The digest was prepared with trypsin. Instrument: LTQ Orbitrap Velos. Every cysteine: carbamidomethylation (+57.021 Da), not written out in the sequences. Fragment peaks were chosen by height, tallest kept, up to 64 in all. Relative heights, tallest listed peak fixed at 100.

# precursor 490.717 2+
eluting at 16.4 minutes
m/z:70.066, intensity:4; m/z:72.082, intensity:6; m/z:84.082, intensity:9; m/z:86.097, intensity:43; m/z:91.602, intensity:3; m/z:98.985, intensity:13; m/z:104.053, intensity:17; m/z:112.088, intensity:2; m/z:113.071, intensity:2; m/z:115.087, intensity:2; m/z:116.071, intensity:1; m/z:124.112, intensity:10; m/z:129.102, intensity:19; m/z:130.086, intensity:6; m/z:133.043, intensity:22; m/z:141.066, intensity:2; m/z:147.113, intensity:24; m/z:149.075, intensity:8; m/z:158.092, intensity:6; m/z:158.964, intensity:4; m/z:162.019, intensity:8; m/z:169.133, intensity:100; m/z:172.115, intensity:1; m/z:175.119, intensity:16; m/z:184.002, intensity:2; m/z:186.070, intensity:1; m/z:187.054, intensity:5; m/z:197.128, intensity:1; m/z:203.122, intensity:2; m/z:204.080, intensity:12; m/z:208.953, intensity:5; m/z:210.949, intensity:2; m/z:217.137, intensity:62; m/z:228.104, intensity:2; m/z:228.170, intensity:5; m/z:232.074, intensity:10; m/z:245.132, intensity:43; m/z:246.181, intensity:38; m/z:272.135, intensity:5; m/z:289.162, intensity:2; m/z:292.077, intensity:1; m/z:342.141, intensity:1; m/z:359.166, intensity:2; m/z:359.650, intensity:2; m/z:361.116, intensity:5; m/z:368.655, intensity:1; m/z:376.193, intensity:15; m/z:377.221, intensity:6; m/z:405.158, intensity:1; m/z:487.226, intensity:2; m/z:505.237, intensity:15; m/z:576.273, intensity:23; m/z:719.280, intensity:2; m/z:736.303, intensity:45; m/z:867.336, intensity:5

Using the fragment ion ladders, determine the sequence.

The precursor's neutral mass is 979.419 Da, given m/z 490.717 and charge 2+.

Starting from water plus a proton (19.018), the y series reads from the C-terminus:
y1 175.119: +156.101 = R
y2 289.162: +114.043 = N
y3 376.193: +87.031 = S
y4 505.237: +129.044 = E
y5 576.273: +71.036 = A
y6 736.303: +160.030 = C(+57.02)
y7 867.336: +131.033 = M
The whole peptide (MH+) lies 113.09 above the last y ion, matching L/I

Take a proton (1.007) as the start and read the b series from the N-terminus:
b2 245.132: +244.125 = a gap that could be F + P, or L/I + M
b3 405.158: +160.026 = C(+57.02)

The match is LMCAESNR (calculated mass 979.422 Da). The ladders do not distinguish L from I.

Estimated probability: 0.99
Labelled peaks: 217.137 a2, 736.303 y6, 86.097 immonium L/I, 245.132 b2, 576.273 y5, 133.043 immonium C(cam), 104.053 immonium M, 175.119 y1, 376.193 y3, 505.237 y4, 204.080 int CA-CO, 232.074 int CA, 158.092 y1-NH3, 867.336 y7, 272.135 y2-NH3, 361.116 int CAE, 359.166 y3-NH3, 719.280 y6-NH3, 112.088 immonium R-NH3, 289.162 y2, 359.650 y6-H2O++, 487.226 y4-H2O, 405.158 b3, 368.655 y6++, 292.077 int MC